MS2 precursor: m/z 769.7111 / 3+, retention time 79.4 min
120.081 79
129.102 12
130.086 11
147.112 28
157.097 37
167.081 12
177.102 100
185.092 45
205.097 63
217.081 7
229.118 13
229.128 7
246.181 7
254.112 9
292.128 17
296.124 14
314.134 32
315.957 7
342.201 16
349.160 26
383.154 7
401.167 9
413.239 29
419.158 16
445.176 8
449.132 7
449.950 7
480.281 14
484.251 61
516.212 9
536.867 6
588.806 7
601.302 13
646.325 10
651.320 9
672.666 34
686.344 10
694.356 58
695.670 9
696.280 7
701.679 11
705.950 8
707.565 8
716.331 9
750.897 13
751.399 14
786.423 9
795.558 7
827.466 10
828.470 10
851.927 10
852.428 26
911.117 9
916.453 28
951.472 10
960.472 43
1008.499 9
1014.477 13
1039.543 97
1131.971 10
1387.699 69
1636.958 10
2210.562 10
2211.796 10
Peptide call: GFSPSEMALPNHPDLAYSFVK (prob. 99%)
Mods: none
Theoretical neutral mass: 2306.1042 Da
Explained intensity: 71%
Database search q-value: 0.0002
Taxon: Candidatus Thiodictyon
Observed mass: 2306.111 Da
Assigned peaks: 147.112 (y1); 246.181 (y2); 480.281 (y4); 827.466 (y7); 1039.543 (y9); 588.806 (y10(2+)); 1387.699 (y12); 694.356 (y12(2+)); 750.897 (y13(2+)); 786.423 (y14(2+)); 851.927 (y15(2+)); 916.453 (y16(2+)); 1008.499 (y18(2+)); 672.666 (y18(3+)); 701.679 (y19(3+)); 205.097 (b2); 292.128 (b3); 129.102 (y1-H2O); 130.086 (y1-NH3); 177.102 (a2); 157.097 (SP-CO internal); 167.081 (SP-H2O internal); 185.092 (SP internal); 217.081 (SE internal); 229.118 (DL internal); 296.124 (PSE-H2O internal); 314.134 (PSE internal); 349.160 (PNH internal); 401.167 (SPSE internal); 419.158 (SEMA internal); 445.176 (PSEM internal); 516.212 (PSEMA internal); 120.081 (immonium F); 751.399 (y13(2+) 13C); 828.470 (y7 13C)

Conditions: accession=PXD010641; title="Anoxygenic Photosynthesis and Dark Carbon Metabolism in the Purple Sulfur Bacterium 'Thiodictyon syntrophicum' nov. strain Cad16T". The biological material was derived from Candidatus Thiodictyon syntrophicum str. Cad16. Conditions of this sample: strain: Cad16T; genome: GCA_002813775.1; material: cells from in situ dialysis bag culture; medium: autotrophic Pfennig's medium II; setting: Lake Cadagno chemocline, in situ. The peptides result from digestion with trypsin. MS2 spectra: HCD, acquired on Q Exactive.